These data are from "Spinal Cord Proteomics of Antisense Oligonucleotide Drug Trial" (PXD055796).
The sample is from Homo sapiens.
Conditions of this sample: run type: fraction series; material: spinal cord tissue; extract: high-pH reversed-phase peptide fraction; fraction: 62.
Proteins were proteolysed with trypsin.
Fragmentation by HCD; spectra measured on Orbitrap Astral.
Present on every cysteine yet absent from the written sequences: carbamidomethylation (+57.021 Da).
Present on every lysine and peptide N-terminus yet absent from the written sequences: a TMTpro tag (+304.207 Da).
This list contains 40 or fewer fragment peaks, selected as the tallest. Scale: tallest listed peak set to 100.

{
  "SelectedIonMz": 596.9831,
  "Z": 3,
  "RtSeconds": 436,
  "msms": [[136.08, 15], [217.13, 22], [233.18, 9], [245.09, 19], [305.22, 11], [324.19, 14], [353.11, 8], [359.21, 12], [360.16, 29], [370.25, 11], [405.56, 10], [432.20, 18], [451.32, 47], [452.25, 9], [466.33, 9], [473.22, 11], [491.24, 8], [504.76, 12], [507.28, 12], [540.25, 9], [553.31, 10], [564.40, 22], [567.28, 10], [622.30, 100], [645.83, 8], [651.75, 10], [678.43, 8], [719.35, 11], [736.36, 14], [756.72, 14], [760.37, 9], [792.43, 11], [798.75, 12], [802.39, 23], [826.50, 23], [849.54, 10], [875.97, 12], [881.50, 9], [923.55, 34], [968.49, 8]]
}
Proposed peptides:
* SDDPM(ox)PFDIK 0.99
Modified residues: oxidation on M5
Calculated mass: 1787.9261 Da
Error: +0.8 ppm
Cleavages seen: 7 of 9
Source protein: Carbonyl reductase [NADPH] 3 (CBR3, O75828)
Residues: 97-106
Species: Homo sapiens
Observed mass: 1787.927 Da
Residues the ladder does not order: S1-D2, F7-D8
Peak labels:
y1+	451.32
y2+	564.40
y4+	826.50
y5+	923.55
b2+	507.28
b3+	622.30
b4+	719.35
b5-CH4SO+	802.39
int(PFD)	360.16
whole tag	305.22